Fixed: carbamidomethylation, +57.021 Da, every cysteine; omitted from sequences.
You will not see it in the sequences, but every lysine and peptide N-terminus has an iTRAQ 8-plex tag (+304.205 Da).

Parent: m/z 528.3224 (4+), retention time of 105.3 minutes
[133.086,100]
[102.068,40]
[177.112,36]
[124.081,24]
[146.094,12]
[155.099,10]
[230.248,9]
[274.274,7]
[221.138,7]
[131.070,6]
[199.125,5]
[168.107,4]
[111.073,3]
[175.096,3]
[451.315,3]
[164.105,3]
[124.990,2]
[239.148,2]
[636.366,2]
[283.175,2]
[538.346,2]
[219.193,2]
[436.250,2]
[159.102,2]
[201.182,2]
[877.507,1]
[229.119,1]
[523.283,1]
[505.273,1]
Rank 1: MSLLQLVEILQSK, high, 90%
PTMs: only the fixed ones | Error: -4.2 ppm | Matched intensity: 4% | Bonds covered: 6 of 12 | Protein: Unconventional myosin-Ic (MYO1C, O00159) | Location: 606-618 | Neutral mass: 2109.260 Da
Labelled peaks:
451.315  y1
636.366  b3
538.346  y2
436.250  b1
877.507  b5
523.283  b2
505.273  b2-18

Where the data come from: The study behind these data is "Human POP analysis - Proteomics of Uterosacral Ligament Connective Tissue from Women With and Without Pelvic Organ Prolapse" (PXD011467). Species: Homo sapiens. The study looks for proteins that differ in uterosacral ligament connective tissue between women with pelvic organ prolapse and control women. Tissue from four prolapse patients and four controls was labelled with iTRAQ, and the labelled samples were pooled and analysed together; candidates were checked by western blot. The sample: material: uterosacral ligament connective tissue. Proteolysis: trypsin. Analysis was carried out on Q Exactive.